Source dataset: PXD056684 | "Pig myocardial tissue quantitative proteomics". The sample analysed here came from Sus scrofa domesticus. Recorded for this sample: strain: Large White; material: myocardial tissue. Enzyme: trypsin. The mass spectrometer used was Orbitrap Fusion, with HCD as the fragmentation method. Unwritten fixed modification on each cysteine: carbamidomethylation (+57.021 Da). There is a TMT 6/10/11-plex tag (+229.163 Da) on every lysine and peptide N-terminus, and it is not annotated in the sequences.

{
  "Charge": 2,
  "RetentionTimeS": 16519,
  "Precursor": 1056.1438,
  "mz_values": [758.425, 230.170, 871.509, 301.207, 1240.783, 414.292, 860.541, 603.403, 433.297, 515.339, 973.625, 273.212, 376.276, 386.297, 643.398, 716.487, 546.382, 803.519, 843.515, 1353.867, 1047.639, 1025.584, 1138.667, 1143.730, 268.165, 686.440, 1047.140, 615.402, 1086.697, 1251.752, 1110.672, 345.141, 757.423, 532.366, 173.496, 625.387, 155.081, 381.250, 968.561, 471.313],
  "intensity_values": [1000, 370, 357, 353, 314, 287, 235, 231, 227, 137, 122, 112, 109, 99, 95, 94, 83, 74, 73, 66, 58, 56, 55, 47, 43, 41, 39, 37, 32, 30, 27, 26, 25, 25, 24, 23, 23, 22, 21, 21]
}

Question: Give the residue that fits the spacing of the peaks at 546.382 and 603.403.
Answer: The residue mass of glycine (G) is 57.021, which matches the gap of 57.021.

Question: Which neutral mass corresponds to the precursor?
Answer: In daltons, 2110.273, from (m/z − 1.00728) × 2.

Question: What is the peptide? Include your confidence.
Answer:
1. AITQDLPGLLGSLGLGK (0.99)

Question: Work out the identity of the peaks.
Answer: internal-PG = 155.081 | tag ion = 230.170 | internal-LPG = 268.165 | a1 = 273.212 | b1 = 301.207 | internal-TQD = 345.141 | y1 = 376.276 | internal-LPGL = 381.250 | a2 = 386.297 | b2 = 414.292 | y2 = 433.297 | b3 = 515.339 | y3 = 546.382 | y4 = 603.403 | a4 = 615.402 | b4-H2O = 625.387 | b4 = 643.398 | y5 = 716.487 | b5 = 758.425 | y6 = 803.519 | y7-NH3 = 843.515 | y7 = 860.541 | b6 = 871.509 | b7 = 968.561 | y8 = 973.625 | b8 = 1025.584 | precursor-H2O(2+) = 1047.140 | precursor-NH3(2+) = 1047.639 | a9 = 1110.672 | b9 = 1138.667 | y10 = 1143.730 | y11 = 1240.783 | b10 = 1251.752 | y12 = 1353.867

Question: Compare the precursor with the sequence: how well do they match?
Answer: Error -1.7 ppm vs. calculated m/z 1056.1456.